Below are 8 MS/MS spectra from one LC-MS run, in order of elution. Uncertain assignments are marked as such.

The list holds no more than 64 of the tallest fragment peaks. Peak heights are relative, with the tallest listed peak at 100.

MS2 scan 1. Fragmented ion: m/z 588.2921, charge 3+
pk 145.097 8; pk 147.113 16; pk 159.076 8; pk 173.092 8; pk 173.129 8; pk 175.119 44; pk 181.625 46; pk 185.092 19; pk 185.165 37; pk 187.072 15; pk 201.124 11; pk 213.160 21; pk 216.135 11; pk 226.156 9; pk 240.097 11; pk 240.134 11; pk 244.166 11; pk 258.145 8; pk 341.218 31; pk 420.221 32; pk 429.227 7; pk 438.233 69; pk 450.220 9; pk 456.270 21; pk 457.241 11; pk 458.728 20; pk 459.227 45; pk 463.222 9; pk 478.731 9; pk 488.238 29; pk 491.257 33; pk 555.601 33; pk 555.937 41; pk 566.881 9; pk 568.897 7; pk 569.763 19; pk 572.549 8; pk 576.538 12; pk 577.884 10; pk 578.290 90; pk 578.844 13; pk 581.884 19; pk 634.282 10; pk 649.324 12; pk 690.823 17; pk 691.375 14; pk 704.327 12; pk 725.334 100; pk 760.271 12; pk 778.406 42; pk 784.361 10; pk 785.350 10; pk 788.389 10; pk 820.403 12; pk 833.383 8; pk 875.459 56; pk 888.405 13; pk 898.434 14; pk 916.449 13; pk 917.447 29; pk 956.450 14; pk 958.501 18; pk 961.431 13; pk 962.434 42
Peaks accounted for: y(1) +R = 175.119, y(4) +ASS = 420.221, y(5) +A = 491.257, y(6) +S = 578.290, y(7) +L = 691.375, y(8) +S = 778.406, y(9) +P = 875.459, y(9)²⁺ = 438.233, b(9) = 888.405, y(9)-H2O²⁺ = 429.227, b(2)-NH3 = 240.134, b(3)-NH3²⁺ = 185.092
Suggested sequence: QKEGAEGTSPSLSAASSR 90%
Elemental formula: C70H119N23O30
Mass error: +2.9 ppm

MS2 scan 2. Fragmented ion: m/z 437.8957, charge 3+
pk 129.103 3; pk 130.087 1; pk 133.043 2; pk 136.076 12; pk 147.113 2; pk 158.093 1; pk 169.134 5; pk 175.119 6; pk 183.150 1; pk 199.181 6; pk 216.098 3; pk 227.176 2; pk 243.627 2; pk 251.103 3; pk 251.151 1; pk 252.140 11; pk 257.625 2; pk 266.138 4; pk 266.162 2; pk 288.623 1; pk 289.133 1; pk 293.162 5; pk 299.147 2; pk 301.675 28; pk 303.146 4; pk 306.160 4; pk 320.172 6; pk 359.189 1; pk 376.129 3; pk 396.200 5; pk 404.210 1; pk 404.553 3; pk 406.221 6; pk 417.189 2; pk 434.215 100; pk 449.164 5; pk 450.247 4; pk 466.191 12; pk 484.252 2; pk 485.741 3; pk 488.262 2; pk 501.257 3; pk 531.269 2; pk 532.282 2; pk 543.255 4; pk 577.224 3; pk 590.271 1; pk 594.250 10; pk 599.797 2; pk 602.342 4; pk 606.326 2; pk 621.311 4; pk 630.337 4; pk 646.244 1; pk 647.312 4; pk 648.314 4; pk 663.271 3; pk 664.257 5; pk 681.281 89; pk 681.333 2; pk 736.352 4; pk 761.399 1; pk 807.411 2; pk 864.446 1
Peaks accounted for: y(1) +K = 147.113, y(4) +AEH = 484.252, y(5) +H = 621.311, y(7) +SV = 807.411, y(7)²⁺ = 404.210, y(8)²⁺ +Y = 485.741, y(9)²⁺ +D = 543.255, y(10)²⁺ +L = 599.797, b(2) +IL = 227.176, y(1)-H2O = 129.103, y(1)-NH3 = 130.087, y(2)-H2O = 266.162, a(2) = 199.181, immonium Y = 136.076
Suggested sequence: ILDYSVHAEHK 90%
Elemental formula: C59H90N16O18
Mass error: +2.6 ppm
Further peaks fit a co-eluting peptide: YRNPVSQC(cam)MR, 3+, precursor 437.54. Ions: y(1) = 175.119, y(2) = 306.160, b(2) = 320.172, b(3) = 434.215, y(3) = 466.191, b(4) = 531.269, y(4) = 594.250, b(5) = 630.337, y(5) = 681.281

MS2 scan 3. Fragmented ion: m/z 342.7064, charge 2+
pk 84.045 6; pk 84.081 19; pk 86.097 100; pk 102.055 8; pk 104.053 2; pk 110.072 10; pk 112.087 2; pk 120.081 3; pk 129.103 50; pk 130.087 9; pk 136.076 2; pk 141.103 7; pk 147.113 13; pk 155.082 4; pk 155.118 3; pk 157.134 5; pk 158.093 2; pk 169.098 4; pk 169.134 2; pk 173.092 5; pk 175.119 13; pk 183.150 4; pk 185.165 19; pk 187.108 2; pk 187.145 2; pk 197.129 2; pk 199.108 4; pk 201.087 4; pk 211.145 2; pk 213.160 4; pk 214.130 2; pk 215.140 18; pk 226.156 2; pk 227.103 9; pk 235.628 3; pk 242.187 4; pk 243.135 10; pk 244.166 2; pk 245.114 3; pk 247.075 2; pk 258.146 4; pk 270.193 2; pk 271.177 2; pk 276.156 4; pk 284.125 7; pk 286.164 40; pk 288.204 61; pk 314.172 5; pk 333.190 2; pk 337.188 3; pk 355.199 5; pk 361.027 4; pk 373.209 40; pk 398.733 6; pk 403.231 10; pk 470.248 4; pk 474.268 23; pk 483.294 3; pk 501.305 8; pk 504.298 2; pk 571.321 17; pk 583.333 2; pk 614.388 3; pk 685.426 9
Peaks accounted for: y(1) +K = 147.113, y(2) +P = 244.166, y(1)-H2O = 129.103, y(1)-NH3 = 130.087, y(2)-H2O = 226.156, immonium K-NH3 = 84.081
Suggested sequence: KASGPPK 75%
Further peaks fit a co-eluting peptide: VLEALKPEK, 3+, precursor 342.88. Ions: b(2) = 213.160, y(2) = 276.156, y(3) = 373.209, y(4) = 501.305, y(5) = 614.388, y(6) = 685.426

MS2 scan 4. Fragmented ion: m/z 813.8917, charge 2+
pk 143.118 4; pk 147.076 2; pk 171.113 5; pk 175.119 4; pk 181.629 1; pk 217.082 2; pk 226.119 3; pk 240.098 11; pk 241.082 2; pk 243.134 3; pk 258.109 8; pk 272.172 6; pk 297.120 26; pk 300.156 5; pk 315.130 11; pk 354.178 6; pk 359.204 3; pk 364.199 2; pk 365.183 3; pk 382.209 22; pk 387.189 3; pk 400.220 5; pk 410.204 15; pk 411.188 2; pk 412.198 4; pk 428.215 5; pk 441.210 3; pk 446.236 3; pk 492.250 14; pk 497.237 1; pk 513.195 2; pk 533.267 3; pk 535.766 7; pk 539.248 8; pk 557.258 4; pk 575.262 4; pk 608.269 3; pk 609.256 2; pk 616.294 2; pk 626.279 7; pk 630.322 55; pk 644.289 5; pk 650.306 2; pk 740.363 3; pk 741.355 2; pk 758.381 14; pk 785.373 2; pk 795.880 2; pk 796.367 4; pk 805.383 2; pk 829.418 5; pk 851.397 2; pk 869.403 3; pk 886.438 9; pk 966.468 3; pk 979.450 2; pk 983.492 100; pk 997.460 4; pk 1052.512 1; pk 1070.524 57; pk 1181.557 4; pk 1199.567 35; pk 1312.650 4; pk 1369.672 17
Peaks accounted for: y(1) +R = 175.119, y(2) +P = 272.172, y(3) +S = 359.204, y(4) +S = 446.236, y(5) +S = 533.267, y(6) +P = 630.322, y(7) +Q = 758.381, y(8) +A = 829.418, y(9) +G = 886.438, y(10) +P = 983.492, y(10)²⁺ = 492.250, y(11) +S = 1070.524, y(11)²⁺ = 535.766, y(12) +E = 1199.567, y(13) +L = 1312.650, y(14) +G = 1369.672, b(2) +EQ = 258.109, b(3) +G = 315.130, b(4) +L = 428.215, b(5) +E = 557.258, b(6) +S = 644.289, b(9) +PGA = 869.403, b(10) +Q = 997.460, y(7)-H2O = 740.363, y(10)-NH3 = 966.468, y(11)-H2O = 1052.512, b(2)-H2O = 240.098, b(2)-NH3 = 241.082, b(3)-H2O = 297.120, b(4)-H2O = 410.204, b(4)-NH3 = 411.188, b(5)-H2O = 539.248, b(6)-H2O = 626.279, b(9)-H2O = 851.397, b(10)-H2O = 979.450, a(4) = 400.220, a(6) = 616.294, parent-NH3²⁺ = 805.383, int GL-CO = 143.118, int GL = 171.113, int ES = 217.082, int QP = 226.119, int LE = 243.134, int GLE = 300.156, int PGAQ = 354.178, int GLES = 387.189
Suggested sequence: EQGLESPGAQPSSSPR 99%
Elemental formula: C66H107N21O27
Mass error: +2.7 ppm
Protein match: Alpha-taxilin (Txlna, G3H949)

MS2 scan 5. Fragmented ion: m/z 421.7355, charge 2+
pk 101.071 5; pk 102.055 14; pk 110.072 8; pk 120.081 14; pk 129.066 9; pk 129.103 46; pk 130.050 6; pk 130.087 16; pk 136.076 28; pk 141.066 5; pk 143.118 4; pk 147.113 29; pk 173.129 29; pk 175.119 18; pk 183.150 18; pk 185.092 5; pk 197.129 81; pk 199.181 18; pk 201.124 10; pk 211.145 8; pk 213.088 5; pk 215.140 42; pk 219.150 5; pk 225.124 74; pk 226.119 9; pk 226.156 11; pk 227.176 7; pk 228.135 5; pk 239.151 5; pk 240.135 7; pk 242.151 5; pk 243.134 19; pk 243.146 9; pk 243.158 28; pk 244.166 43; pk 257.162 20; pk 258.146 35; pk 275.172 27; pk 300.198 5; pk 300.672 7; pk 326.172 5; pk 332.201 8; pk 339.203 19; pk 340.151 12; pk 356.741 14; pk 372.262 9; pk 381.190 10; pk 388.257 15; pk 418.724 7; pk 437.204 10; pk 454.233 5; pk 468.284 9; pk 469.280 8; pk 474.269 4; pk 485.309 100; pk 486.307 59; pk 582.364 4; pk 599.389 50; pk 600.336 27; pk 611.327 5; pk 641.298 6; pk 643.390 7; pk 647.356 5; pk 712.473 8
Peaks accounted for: y(1) +K = 147.113, y(2) +Q = 275.172, y(3) +I = 388.257, y(4) +P = 485.309, y(4)²⁺ = 243.158, y(5) +D = 600.336, y(5)²⁺ = 300.672, b(2) +EL = 243.134, y(1)-H2O = 129.103, y(1)-NH3 = 130.087, y(2)-H2O = 257.162, y(2)-NH3 = 258.146, y(4)-NH3 = 468.284, b(2)-H2O = 225.124, b(3)-H2O = 340.151, b(4)-H2O = 437.204, a(1) = 102.055, a(2) = 215.140, int PI-CO = 183.150, int DP-CO = 185.092, int PI = 211.145, int DP = 213.088, int IQ = 242.151, int LDP = 326.172, int PIQ = 339.203, int DPIQ = 454.233, immonium Q = 101.071
Suggested sequence: ELDPIQK 99%
Elemental formula: C37H63N9O13
Mass error: +2.3 ppm

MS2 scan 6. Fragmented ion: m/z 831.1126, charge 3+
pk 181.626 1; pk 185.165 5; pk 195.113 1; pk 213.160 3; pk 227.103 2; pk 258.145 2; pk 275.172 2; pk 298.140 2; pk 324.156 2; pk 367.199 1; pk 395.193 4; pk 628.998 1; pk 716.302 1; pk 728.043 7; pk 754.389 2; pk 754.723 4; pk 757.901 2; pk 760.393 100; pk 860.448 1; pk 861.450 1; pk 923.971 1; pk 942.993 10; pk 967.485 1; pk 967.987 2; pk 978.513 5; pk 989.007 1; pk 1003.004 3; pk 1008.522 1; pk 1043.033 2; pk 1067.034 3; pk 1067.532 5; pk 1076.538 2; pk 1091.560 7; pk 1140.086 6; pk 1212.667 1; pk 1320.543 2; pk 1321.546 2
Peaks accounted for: y(2) +QK = 275.172, y(11) = 1212.667, y(15)²⁺ = 757.901, y(19)²⁺ = 942.993, y(20)²⁺ +A = 978.513, y(21)²⁺ +E = 1043.033, y(22)²⁺ +P = 1091.560, y(22)³⁺ = 728.043, y(23)²⁺ +P = 1140.086, y(23)³⁺ = 760.393, b(2) +LV = 213.160, y(2)-NH3 = 258.145, b(9)-H2O = 860.448, a(2) = 185.165, int PEA = 298.140, int PPE = 324.156, int PPEA = 395.193
Suggested sequence: LVPPEAPSSVGTGSPQRPSLTSAQK 90%
Elemental formula: C107H179N31O37
Mass error: +3.3 ppm

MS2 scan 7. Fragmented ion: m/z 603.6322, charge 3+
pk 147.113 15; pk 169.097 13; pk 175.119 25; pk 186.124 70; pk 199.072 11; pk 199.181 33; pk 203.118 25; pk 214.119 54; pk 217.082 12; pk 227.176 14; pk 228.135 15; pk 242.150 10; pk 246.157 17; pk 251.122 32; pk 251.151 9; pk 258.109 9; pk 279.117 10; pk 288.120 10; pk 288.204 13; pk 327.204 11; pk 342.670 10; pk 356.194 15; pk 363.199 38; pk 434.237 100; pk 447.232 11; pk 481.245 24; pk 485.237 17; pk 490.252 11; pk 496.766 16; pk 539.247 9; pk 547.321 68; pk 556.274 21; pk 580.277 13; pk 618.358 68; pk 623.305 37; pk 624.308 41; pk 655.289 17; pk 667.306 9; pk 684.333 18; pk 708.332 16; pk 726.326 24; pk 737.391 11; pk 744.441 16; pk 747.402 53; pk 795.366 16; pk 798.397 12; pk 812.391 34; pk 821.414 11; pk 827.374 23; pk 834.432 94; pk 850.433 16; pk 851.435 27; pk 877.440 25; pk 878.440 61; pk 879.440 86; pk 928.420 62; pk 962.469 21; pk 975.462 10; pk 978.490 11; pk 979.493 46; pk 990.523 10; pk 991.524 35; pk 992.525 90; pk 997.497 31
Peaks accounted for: y(1) +R = 175.119, y(3) +ST = 363.199, y(4) +A = 434.237, y(5) +L = 547.321, y(6) +A = 618.358, y(7) +E = 747.402, y(8) +S = 834.432, y(9) +Y = 997.497, b(2) +LN = 228.135, b(3) +Q = 356.194, b(4) +E = 485.237, b(5) +A = 556.274, b(6) +Q = 684.333, b(7) +Q = 812.391, b(8) +Y = 975.462, y(9)-H2O = 979.493, y(9)-H2O²⁺ = 490.252, b(5)-NH3 = 539.247, b(6)-NH3 = 667.306, b(7)-NH3 = 795.366, int SEA = 288.120
Suggested sequence: LNQEAQQYSEALASTR 99%
Elemental formula: C75H121N23O29
Mass error: +2.6 ppm
Further peaks fit a co-eluting peptide: FMTTAMYDAR, 2+, precursor 603.77. Ions: y(2) = 246.157, b(2) = 279.117, y(5) = 655.289, y(6) = 726.326, y(7) = 827.374, y(8) = 928.420

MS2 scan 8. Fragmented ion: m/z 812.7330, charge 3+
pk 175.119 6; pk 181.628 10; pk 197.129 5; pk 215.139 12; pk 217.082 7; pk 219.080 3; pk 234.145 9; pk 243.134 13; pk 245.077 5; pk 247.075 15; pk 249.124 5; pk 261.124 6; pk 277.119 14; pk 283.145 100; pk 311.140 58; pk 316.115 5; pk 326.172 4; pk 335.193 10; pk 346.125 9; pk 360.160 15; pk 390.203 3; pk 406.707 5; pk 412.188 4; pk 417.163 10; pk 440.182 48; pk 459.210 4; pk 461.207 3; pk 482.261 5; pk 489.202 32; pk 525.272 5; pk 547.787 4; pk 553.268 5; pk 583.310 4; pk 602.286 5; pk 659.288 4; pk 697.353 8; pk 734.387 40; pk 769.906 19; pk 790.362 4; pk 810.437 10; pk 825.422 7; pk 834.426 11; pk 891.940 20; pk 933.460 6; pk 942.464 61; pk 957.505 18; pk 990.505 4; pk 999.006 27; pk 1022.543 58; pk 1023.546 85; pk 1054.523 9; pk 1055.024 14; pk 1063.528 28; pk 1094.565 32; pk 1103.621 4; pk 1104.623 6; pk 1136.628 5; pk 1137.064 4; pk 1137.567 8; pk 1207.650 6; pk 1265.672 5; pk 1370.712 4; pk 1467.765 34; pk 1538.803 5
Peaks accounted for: y(2) +SK = 234.145, y(3) +T = 335.193, y(4) +F = 482.261, y(5) +T = 583.310, y(6) +N = 697.353, y(7) +L = 810.437, y(8) +F = 957.505, y(9) +H = 1094.565, y(9)²⁺ = 547.787, y(10) +I = 1207.650, y(11) +Y = 1370.712, y(12) +P = 1467.765, y(12)²⁺ = 734.387, y(13) +A = 1538.803, y(13)²⁺ = 769.906, y(14)²⁺ +E = 834.426, y(15)²⁺ +D = 891.940, y(16)²⁺ +T = 942.464, y(17)²⁺ +I = 999.006, y(18)²⁺ +E = 1063.528, y(19)²⁺ +F = 1137.064, b(2) +YF = 311.140, b(3) +E = 440.182, b(4) +I = 553.268, y(14)-H2O²⁺ = 825.422, y(16)-H2O²⁺ = 933.460, y(18)-H2O²⁺ = 1054.523, y(18)-NH3²⁺ = 1055.024, a(2) = 283.145, a(3) = 412.188, a(4) = 525.272, int IT-H2O = 197.129, int IT = 215.139, int TD = 217.082, int EI = 243.134, int DE = 245.077, int TF = 249.124, int PY = 261.124, int FE = 277.119, int DEA = 316.115, int TDE = 346.125, int FEI = 390.203, int TDEA = 417.163, int EITD = 459.210, int EAPY = 461.207, y(19)²⁺ 13C = 1137.567
Suggested sequence: YFEITDEAPYIHFLNTFTSK 99%
Elemental formula: C116H162N24O34
Mass error: +3.5 ppm
Protein match: Coronin (Coro1b, G3I3Z5)

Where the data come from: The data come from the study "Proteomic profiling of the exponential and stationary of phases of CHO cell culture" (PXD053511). This sample is of Cricetulus griseus origin. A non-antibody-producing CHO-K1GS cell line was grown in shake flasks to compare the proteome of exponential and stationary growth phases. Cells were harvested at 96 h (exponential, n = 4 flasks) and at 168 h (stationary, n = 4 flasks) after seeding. Conditions of this sample: strain: CHO-K1GS (non-antibody producing); material: cell pellet; medium: CD FortiCHO with 4 mM L-glutamine; treatment: cycloheximide before harvest; dose: 100 µg/ml for 5 min; time: 96 h (exponential phase). Protease: trypsin. Instrument and fragmentation method: Orbitrap Eclipse, HCD.